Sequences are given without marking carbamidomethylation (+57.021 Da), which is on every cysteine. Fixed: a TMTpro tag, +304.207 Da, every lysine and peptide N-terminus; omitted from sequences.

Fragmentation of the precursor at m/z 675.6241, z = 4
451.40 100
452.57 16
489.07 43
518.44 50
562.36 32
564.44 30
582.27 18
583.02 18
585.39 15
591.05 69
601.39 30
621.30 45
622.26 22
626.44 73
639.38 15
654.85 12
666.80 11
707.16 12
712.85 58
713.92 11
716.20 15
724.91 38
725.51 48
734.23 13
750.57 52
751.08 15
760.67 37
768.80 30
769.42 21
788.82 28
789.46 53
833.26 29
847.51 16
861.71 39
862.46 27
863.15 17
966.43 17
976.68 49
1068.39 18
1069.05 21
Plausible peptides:
1. GWGELEFGAGDLQGPLFGLK (very strong)
Modifications: only the fixed ones; Formula: C114[13C]14H193N25[15N]4O34; Error: +2.1 ppm; Matched intensity: 48%; Cleavages seen: 11 of 19; Source protein: DnaJ homolog subfamily C member 11 (Dnajc11, Q5U458); Stretches of unproven order: G1-L5, F7-G8, D11-Q13, P15-L16
Assigned peaks:
451.40 → y1
452.57 → y1 M+1
518.44 → y7^2
564.44 → y2
621.30 → y3
622.26 → y3 M+1
654.85 → b10^2
724.91 → y11^2
750.57 → y4-H2O
760.67 → y12^2
768.80 → y4 or b12^2
833.26 → b13^2
847.51 → b5
861.71 → b14^2
862.46 → y14^2
966.43 → b16^2
976.68 → b6

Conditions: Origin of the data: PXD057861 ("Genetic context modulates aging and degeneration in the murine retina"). The sample comes from Mus musculus. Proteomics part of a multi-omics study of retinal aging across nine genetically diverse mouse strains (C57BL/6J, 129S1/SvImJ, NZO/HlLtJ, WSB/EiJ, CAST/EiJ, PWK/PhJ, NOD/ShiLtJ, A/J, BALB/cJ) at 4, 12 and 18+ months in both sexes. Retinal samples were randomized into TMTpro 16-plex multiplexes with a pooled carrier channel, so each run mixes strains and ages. The sample: material: retina; mixed conditions: nine mouse strains at 4, 12 and 18 months, both sexes, plus pooled carrier channel. Digestion was done with trypsin. The fragmentation method was CID, and the measurements were made on Orbitrap Eclipse. Low-resolution MS/MS; allow 0.5 m/z on fragment masses.